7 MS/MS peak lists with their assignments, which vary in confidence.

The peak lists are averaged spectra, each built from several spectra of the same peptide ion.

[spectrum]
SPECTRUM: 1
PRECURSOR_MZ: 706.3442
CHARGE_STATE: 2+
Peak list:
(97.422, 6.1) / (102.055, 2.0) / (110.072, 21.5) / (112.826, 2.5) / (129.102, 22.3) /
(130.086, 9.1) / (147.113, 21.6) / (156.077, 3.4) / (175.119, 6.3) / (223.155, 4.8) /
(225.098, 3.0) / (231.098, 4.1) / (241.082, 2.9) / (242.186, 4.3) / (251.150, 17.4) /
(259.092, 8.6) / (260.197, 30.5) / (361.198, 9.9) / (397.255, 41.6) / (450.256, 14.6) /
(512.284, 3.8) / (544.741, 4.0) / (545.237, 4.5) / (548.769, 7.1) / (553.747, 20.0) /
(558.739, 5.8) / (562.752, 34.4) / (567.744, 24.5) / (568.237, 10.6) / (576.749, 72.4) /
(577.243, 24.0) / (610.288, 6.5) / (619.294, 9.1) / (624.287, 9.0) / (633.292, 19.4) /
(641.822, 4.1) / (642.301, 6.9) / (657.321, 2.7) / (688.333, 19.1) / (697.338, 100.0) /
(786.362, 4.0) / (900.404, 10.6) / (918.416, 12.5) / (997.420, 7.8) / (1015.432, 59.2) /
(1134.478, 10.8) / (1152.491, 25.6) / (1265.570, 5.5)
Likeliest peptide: EELERENN(+0.98)HLK
Estimated probability: 99%
Modifications: deamidation on N8
Chemical formula: C58H94N18O23
Bond coverage: 8 of 10
Source protein: Cell division protein ZapB (zapB, P0AF36)
Matched peaks: 102.055 = a1; 110.072 = immonium H; 129.102 = y1-H2O; 130.086 = y1-NH3; 147.113 = y1; 223.155 = int HL-CO; 231.098 = a2; 241.082 = b2-H2O; 242.186 = y2-H2O; 251.150 = int HL; 259.092 = b2; 260.197 = y2; 397.255 = y3; 512.284 = y4; 567.744 = b9-H2O²⁺; 568.237 = b9-NH3²⁺; 576.749 = b9²⁺; 577.243 = b9²⁺ iso1; 624.287 = b10-H2O²⁺; 633.292 = b10²⁺; 641.822 = y10²⁺; 657.321 = b5; 697.338 = prec-H2O²⁺; 786.362 = b6; 900.404 = b7; 997.420 = b8-H2O; 1015.432 = b8; 1134.478 = b9-H2O; 1152.491 = b9; 1265.570 = b10

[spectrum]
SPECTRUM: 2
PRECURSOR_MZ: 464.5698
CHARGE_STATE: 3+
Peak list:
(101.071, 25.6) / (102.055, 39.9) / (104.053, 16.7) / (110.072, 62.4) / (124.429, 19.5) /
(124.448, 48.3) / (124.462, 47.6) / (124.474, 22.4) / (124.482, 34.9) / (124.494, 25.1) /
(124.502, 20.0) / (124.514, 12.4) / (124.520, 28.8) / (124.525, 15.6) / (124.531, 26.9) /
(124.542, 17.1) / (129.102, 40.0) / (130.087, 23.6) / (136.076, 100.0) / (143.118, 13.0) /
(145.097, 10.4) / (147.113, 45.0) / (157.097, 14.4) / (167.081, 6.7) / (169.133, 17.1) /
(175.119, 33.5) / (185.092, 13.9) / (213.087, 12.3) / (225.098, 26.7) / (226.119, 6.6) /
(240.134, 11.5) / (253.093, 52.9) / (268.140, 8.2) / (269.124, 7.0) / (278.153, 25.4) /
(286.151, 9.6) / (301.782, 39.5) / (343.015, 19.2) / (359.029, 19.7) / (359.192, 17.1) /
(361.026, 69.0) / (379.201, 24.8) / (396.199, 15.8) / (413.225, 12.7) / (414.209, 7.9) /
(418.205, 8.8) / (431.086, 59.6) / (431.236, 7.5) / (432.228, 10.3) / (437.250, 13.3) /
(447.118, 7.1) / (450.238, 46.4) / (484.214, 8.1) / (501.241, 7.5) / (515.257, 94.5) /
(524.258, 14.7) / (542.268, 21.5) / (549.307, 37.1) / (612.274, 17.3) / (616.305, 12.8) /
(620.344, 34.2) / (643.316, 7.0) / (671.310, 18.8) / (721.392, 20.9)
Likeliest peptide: ERQQETAVATMK
Estimated probability: 99%
Modifications: none
Chemical formula: C56H98N18O21S
Bond coverage: 10 of 11
Source protein: Copper-exporting P-type ATPase (copA, Q59385)
Matched peaks: 101.071 = immonium Q; 102.055 = a1; 104.053 = immonium M; 129.102 = y1-H2O; 130.087 = y1-NH3; 147.113 = y1; 268.140 = b2-H2O; 269.124 = b2-NH3; 278.153 = y2; 286.151 = b2; 379.201 = y3; 396.199 = b3-H2O; 413.225 = int RQQ; 414.209 = b3; 432.228 = y4-H2O; 450.238 = y4; 524.258 = b4-H2O; 542.268 = b4; 549.307 = y5; 620.344 = y6; 643.316 = a5; 671.310 = b5; 721.392 = y7

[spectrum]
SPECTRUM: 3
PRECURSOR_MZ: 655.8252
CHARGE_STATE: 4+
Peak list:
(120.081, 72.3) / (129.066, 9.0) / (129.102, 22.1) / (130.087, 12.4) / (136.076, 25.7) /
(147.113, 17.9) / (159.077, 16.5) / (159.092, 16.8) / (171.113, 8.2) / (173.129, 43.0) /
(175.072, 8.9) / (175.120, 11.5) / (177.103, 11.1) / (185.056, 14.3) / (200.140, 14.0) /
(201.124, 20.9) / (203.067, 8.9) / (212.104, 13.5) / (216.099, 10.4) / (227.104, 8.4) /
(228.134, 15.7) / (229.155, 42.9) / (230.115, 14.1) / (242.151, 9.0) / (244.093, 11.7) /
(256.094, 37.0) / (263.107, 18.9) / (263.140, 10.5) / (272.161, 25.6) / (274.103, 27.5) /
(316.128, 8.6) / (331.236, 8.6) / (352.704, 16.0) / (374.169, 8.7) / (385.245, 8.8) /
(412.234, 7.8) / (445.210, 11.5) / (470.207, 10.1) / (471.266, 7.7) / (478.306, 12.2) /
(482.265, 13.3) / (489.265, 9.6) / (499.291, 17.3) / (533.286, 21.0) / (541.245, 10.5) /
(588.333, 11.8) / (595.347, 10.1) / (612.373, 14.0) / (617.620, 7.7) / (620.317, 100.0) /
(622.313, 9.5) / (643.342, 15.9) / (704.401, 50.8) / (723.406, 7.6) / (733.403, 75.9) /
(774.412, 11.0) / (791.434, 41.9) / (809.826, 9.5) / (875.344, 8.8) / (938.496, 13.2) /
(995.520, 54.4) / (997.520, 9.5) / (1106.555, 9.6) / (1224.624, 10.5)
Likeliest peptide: DSAINEGFNTAKPWADAVISNRPF
Estimated probability: 90%
Modifications: none
Chemical formula: C117H174N32O37
Bond coverage: 6 of 23
Source protein: Putative acyl-CoA thioester hydrolase YbhC (ybhC, P46130)
Matched peaks: 120.081 = immonium F; 159.092 = immonium W; 175.072 = a2; 185.056 = b2-H2O; 203.067 = b2; 256.094 = b3-H2O; 263.140 = y2; 272.161 = int SAI; 274.103 = b3; 412.234 = int KPW; 470.207 = int PWAD; 471.266 = int ISNR; 533.286 = y4; 541.245 = int PWADA; 620.317 = y5; 733.403 = y6

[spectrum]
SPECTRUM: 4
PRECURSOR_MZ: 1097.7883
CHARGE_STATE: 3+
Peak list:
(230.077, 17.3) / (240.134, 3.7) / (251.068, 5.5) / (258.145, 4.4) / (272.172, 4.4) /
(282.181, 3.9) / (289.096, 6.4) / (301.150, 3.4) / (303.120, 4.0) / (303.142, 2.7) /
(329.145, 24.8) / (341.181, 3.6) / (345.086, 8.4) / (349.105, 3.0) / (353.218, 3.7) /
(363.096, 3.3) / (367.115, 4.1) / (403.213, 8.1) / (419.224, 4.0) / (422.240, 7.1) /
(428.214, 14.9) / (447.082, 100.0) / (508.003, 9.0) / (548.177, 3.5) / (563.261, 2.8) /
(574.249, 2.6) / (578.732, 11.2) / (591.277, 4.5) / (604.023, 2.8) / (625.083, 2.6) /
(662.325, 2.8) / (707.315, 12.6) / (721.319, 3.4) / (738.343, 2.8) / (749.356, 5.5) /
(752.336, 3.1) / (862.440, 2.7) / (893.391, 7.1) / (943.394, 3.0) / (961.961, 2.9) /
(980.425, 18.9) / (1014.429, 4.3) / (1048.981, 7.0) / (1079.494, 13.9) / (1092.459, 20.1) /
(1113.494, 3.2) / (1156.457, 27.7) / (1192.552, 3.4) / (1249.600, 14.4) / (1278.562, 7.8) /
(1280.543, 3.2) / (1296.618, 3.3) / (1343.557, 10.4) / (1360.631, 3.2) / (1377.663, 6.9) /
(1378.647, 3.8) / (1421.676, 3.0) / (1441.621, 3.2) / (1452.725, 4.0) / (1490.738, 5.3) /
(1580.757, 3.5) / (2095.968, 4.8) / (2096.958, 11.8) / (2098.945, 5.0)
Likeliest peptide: DNVVYFPN(+0.98)TASC(+57.02)GTATAVS(+79.97)VPC(+57.02)M(+15.99)FSDMPR
Estimated probability: 40%
Lower-ranked matches: DNVVYFPN(+0.98)TAS(+79.97)C(+57.02)GTATAVSVPC(+57.02)M(+15.99)FSDMPR (15%); DNVVYFPN(+0.98)T(+79.97)ASC(+57.02)GTATAVSVPC(+57.02)M(+15.99)FSDMPR (10%); DNVVYFPN(+0.98)TASC(+57.02)GTAT(+79.97)AVSVPC(+57.02)M(+15.99)FSDMPR (10%)
The fragments leave the site open.
Matched peaks, taking the likeliest candidate: 230.077 = b2; 272.172 = y2; 301.150 = a3; 303.142 = y5²⁺; 329.145 = b3; 403.213 = y3; 428.214 = b4; 574.249 = b5-NH3; 578.732 = y9²⁺; 591.277 = b5; 721.319 = b6-NH3; 738.343 = b6; 752.336 = y6; 1092.459 = y9-CH4SO; 1156.457 = y9

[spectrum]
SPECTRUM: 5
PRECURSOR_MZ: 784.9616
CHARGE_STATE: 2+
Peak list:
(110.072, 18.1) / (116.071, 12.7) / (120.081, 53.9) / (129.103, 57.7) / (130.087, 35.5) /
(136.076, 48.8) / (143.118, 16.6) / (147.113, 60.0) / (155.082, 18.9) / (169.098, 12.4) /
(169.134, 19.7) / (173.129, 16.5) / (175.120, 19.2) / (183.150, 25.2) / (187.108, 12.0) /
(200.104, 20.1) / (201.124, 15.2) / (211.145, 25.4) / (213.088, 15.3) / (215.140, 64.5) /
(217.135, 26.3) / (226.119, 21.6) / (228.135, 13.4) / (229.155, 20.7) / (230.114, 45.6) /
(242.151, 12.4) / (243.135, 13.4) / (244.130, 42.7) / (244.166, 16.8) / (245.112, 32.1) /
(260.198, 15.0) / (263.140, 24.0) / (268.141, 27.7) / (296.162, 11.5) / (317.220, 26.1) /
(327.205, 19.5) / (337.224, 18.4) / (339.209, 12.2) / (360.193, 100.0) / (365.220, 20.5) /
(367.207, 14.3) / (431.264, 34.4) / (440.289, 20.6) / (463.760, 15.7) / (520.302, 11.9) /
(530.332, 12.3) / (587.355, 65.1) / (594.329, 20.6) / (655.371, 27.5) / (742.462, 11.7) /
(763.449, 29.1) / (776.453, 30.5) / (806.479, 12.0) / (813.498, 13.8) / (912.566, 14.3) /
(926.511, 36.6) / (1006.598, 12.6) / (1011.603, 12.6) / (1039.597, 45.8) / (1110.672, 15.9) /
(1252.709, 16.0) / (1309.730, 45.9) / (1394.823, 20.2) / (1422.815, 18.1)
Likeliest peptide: E(-18.01)RVPVSIYLVNGIK
Estimated probability: 99%
Modifications: cyclisation to pyroglutamate on E1
Chemical formula: C73H121N19O19
Bond coverage: 10 of 13
Source protein: RNA-binding protein Hfq (hfq, P0A6X3)
Matched peaks: 129.103 = y1-H2O; 130.087 = y1-NH3; 136.076 = immonium Y; 147.113 = y1; 260.198 = y2; 268.141 = b2; 317.220 = y3; 327.205 = int LVN; 367.207 = b3; 431.264 = y4; 463.760 = b8²⁺; 520.302 = b9²⁺; 530.332 = y5; 655.371 = b12²⁺; 763.449 = b7; 776.453 = prec-NH3²⁺; 806.479 = y7; 926.511 = b8; 1006.598 = y9; 1011.603 = a9; 1039.597 = b9; 1252.709 = b11; 1309.730 = b12; 1394.823 = a13; 1422.815 = b13

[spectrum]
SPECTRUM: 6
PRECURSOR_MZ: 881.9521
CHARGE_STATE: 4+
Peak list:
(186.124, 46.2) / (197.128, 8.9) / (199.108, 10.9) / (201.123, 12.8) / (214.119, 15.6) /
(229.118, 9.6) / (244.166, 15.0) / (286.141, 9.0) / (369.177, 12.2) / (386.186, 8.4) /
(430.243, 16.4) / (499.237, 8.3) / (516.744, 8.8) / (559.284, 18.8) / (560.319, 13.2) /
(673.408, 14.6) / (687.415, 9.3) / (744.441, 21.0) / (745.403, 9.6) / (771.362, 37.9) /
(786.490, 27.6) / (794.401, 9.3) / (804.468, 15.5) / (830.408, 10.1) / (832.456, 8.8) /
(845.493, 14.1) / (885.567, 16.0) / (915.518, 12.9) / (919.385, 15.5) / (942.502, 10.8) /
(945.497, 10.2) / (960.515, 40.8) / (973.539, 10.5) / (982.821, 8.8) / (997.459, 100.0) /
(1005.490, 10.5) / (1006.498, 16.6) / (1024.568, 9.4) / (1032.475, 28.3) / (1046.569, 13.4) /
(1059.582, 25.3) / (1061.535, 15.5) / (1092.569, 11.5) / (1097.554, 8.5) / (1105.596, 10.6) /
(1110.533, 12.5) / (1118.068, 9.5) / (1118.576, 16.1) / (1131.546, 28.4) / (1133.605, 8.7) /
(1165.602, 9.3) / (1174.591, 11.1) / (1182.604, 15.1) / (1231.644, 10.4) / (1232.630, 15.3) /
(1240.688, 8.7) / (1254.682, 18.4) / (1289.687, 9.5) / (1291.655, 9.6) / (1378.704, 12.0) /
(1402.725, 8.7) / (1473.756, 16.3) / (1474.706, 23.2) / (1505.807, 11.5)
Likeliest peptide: EELLQQALVAQLAHSEQLEGVQLPEPDEPSAR
Estimated probability: 60%
Matched peaks: 286.141 = int EGV; 386.186 = y7²⁺; 430.243 = y4; 499.237 = y9²⁺; 559.284 = y5; 771.362 = y7; 794.401 = b7-H2O; 997.459 = y9; 1024.568 = b9; 1110.533 = y10; 1291.655 = y24-H2O²⁺

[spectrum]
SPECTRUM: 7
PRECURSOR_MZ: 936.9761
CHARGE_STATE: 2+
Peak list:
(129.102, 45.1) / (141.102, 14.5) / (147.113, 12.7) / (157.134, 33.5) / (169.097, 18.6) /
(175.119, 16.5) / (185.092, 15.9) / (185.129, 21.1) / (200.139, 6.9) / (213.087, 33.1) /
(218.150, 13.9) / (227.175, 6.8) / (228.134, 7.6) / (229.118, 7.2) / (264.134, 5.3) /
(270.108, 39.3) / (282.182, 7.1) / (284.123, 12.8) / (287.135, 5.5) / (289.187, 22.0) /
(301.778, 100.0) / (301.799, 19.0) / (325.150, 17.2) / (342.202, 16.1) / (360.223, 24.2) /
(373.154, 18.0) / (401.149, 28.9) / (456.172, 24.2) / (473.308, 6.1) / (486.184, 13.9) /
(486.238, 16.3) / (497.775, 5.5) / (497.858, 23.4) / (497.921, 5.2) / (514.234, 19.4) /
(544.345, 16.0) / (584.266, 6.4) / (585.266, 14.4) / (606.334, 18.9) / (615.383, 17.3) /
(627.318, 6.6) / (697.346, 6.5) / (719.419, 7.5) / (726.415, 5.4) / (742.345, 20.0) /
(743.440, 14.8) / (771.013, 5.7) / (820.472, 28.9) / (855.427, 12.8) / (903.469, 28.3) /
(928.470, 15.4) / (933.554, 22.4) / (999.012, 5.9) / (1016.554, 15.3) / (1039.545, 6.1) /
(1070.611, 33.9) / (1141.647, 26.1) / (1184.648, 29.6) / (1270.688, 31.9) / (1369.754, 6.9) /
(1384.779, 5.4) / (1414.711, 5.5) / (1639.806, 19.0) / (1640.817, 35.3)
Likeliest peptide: EDTGTVEAHLTLGNLFR
Estimated probability: 99%
Modifications: none
Chemical formula: C81H129N23O28
Bond coverage: 9 of 16
Source protein: Lipopolysaccharide assembly protein B (lapB, P0AB58)
Matched peaks: 175.119 = y1; 486.184 = b5-H2O; 606.334 = y5; 719.419 = y6; 820.472 = y7; 928.470 = prec-NH3²⁺; 933.554 = y8; 1070.611 = y9; 1141.647 = y10; 1270.688 = y11; 1369.754 = y12

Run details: Biological source: Escherichia coli. Precursor fragmentation: HCD.